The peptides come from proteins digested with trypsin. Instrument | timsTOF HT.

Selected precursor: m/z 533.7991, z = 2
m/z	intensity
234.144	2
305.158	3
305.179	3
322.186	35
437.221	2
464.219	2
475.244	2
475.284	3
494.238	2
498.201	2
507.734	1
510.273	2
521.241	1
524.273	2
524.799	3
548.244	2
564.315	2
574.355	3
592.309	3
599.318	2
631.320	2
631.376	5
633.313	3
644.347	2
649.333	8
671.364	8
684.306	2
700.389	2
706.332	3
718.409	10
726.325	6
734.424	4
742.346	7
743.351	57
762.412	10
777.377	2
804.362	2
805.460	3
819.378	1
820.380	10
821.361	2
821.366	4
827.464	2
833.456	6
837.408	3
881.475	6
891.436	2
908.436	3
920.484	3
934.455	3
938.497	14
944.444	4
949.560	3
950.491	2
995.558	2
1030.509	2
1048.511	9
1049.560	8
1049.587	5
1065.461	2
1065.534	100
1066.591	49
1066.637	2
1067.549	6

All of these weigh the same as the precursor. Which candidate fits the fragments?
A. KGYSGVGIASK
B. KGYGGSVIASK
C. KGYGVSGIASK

Candidate A. Count the b and y ions that match: 13 for A, 9 for B and 11 for C.

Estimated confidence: 99%
Peak annotations: 1066.59 (precursor), 938.50 (y10), 762.41 (b8), 718.41 (y8), 649.33 (b7), 833.46 (b9), 881.48 (y9), 631.38 (y7), 734.42 (a8), 305.18 (y3), 920.48 (b10), 475.28 (y5), 592.31 (b6), 574.36 (y6), 524.80 (precursor-18^2), 805.46 (a9), 631.32 (b7-18), 234.14 (y2), 564.32 (a6), 700.39 (y8-18)